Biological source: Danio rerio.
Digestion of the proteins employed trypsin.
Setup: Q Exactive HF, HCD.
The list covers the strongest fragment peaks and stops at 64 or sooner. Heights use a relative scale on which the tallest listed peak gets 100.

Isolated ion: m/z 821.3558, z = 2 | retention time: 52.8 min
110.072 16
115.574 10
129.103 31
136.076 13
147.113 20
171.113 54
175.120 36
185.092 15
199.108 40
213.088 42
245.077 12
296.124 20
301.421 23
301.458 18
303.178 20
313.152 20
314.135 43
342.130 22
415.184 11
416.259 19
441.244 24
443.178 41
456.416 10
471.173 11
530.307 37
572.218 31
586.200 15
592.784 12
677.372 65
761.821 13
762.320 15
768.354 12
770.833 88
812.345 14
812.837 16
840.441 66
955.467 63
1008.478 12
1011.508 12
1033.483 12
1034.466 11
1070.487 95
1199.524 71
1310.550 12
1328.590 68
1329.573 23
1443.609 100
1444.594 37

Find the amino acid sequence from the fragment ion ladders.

The precursor ion (m/z 821.3558, charge 2+) has a neutral mass of 1640.697 Da.

y series, C-terminal end first, starting from the mass of water plus a proton (19.018):
y1 175.120: +156.102 = R
y2 303.178: +128.058 = Q
y3 416.259: +113.081 = L/I
y4 530.307: +114.048 = N
y5 677.372: +147.065 = F
y6 840.441: +163.069 = Y
y7 955.467: +115.026 = D
y8 1070.487: +115.020 = D
y9 1199.524: +129.037 = E
y11 1443.609: +244.085 = a gap that could be D + E, or M(+15.99) + P
From the end of the y ladder to the whole peptide (MH+): 198.10 = a gap that could be P + T

From the N-terminus, the b series, with one proton (1.007) as its origin:
b2 199.108: +198.101 = a gap that could be P + T
b3 314.135: +115.027 = D
b4 443.178: +129.043 = E
b5 572.218: +129.040 = E

Reading, N- to C-terminus: <198.101>DEEDDYFNLQR (unresolved stretches are given as masses). Read L as L or I.

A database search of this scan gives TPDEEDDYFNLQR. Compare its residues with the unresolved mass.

198.101: TP, 198.100 by calculation
Whole peptide: calculated 1640.695 Da, measured 1640.697.

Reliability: secure, 99%
Explained peaks:
136.076 immonium Y
171.113 a2
175.120 y1
185.092 int PD-CO
199.108 b2
213.088 int PD
245.077 int DE
296.124 b3-H2O
303.178 y2
314.135 b3
342.130 int PDE
415.184 a4
416.259 y3
443.178 b4
471.173 int PDEE
530.307 y4
572.218 b5
586.200 int PDEED
677.372 y5
761.821 y12-H2O++
762.320 y12-NH3++
770.833 y12++
812.345 p-H2O++
812.837 p-NH3++
840.441 y6
955.467 y7
1070.487 y8
1199.524 y9
1310.550 y10-H2O
1328.590 y10
1443.609 y11